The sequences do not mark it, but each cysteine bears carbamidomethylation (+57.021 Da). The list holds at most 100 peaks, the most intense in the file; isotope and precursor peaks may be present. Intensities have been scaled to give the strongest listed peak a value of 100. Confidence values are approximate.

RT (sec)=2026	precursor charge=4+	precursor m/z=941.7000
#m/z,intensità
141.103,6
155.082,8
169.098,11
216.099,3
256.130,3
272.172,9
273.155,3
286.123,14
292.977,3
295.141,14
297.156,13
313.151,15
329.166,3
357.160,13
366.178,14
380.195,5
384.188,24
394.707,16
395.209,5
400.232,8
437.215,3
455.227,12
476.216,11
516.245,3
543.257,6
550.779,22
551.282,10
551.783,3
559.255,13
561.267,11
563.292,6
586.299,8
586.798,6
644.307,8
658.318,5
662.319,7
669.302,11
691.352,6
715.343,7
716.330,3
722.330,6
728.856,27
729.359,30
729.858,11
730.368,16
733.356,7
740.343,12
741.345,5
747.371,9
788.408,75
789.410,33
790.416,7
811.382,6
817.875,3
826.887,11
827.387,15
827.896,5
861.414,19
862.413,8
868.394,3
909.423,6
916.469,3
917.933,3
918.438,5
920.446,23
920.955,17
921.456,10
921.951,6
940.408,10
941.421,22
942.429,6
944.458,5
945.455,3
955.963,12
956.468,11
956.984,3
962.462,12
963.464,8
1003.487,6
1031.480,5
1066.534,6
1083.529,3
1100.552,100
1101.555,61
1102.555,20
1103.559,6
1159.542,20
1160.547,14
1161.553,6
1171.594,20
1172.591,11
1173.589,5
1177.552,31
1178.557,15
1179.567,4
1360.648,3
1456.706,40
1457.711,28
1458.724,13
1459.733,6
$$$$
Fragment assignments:
mz,ion
141.103,a2
155.082,int. PG
169.098,b2
216.099,int. SQ
256.130,int. PAS
272.172,y2
286.123,int. PGM
295.141,int. SQP-H2O
297.156,b3
313.151,int. SQP
357.160,int. PGMA
380.195,b4-H2O
384.188,int. PASQ
394.707,y7²⁺
395.209,y7²⁺ isotope
400.232,y3
476.216,int. PTNY
543.257,b5-H2O
550.779,y10²⁺
551.282,y10²⁺ isotope
551.783,y10²⁺ 2nd isotope
561.267,b5
563.292,y4
586.299,y11²⁺
586.798,y11²⁺ isotope
644.307,b6-H2O
662.319,b6
691.352,y6
715.343,b7-H2O
716.330,b7-NH3
728.856,y14²⁺
729.359,y14²⁺ isotope
729.858,y14²⁺ 2nd isotope
733.356,b7
788.408,y7
789.410,y7 isotope
790.416,y7 2nd isotope
827.387,y16-H2O²⁺
861.414,b8
862.413,b8 isotope
916.469,y8
920.446,y18²⁺
920.955,y18²⁺ isotope
921.456,y18²⁺ 2nd isotope
921.951,y18²⁺ 3rd isotope
944.458,b9-H2O
945.455,b9-H2O isotope
955.963,y19²⁺
956.468,y19²⁺ isotope
962.462,b9
963.464,b9 isotope
1003.487,y9
1031.480,b10-H2O
1083.529,y10-NH3
1100.552,y10
1101.555,y10 isotope
1102.555,y10 2nd isotope
1103.559,y10 3rd isotope
1159.542,b11-H2O
1160.547,b11-H2O isotope
1161.553,b11-H2O 2nd isotope
1171.594,y11
1172.591,y11 isotope
1173.589,y11 2nd isotope
1177.552,b11
1178.557,b11 isotope
1179.567,b11 2nd isotope
1456.706,y14
1457.711,y14 isotope
1458.724,y14 2nd isotope
1459.733,y14 3rd isotope
Sequences that fit:
1. PAQTYTAQTSQPTNYTVAPASQPGMAPSQPGAYQPR picked at isotope +1, probability 65%
2. PAQTYTAQTSQPTN[Deamidated]YTVAPASQPGMAPSQPGAYQPR, probability 25%
Source protein: Protein TFG (TFG, Q92734) | Location: 325-360 | Taxon: Homo sapiens | Observed mass: 3762.771 Da (M+1 peak)

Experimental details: Organism of origin: Homo sapiens. The experiment used HCD for fragmentation.